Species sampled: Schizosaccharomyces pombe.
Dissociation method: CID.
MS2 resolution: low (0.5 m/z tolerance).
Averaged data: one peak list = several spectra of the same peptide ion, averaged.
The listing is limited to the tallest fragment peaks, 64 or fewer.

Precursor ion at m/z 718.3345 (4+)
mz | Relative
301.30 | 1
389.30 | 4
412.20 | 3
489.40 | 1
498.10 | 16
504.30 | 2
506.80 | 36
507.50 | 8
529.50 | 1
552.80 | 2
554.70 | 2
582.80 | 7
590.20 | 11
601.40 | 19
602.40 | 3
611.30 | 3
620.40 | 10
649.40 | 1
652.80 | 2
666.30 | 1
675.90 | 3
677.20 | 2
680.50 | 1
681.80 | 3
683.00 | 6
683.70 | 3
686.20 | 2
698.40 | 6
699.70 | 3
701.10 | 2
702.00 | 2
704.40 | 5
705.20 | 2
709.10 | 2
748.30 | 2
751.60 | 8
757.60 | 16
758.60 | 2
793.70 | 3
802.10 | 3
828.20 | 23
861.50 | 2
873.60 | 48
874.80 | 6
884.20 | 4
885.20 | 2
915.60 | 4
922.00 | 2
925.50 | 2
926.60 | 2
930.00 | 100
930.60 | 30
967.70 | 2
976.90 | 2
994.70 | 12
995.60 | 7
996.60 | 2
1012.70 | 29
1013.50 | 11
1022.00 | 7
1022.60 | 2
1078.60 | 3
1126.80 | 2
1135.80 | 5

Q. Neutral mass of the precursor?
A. The neutral mass is 2869.309 Da, from (m/z − 1.00728) × 4.

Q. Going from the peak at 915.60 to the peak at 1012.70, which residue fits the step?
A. The residue matching the gap of 97.10 is proline (P), residue mass 97.05.

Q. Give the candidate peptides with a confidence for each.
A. YTHNFNNEHLDEAC[Carbamidomethyl]IPSLNPDTLR (prob. 0.99)

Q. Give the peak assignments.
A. 389.30 [y3]; 498.10 [b4-H2O or y9-H2O 2+]; 506.80 [y9 2+]; 601.40 [y5]; 602.40 [y5 M+1]; 620.40 [b15 3+]; 698.40 [y6-NH3]; 751.60 [b19-H2O 3+]; 757.60 [b19 3+ or b12 2+]; 828.20 [b21 3+ or y7]; 873.60 [b14 2+]; 915.60 [y8]; 930.00 [b15 2+]; 994.70 [y9-H2O]; 1012.70 [y9]; 1022.00 [b17 2+]; 1078.60 [b18 2+]; 1135.80 [b19 2+]

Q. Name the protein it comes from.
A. Actin cytoskeleton-regulatory complex protein sla1 (sla1, O13736), residues 815 to 838.

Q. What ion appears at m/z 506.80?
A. m/z 506.80 represents y9 2+, namely the last 9 residues (PSLNPDTLR), charge 2+.

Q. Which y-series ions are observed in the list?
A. y3, y5, y8 and y9.

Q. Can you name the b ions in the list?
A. b14, b15, b17, b18 and b19.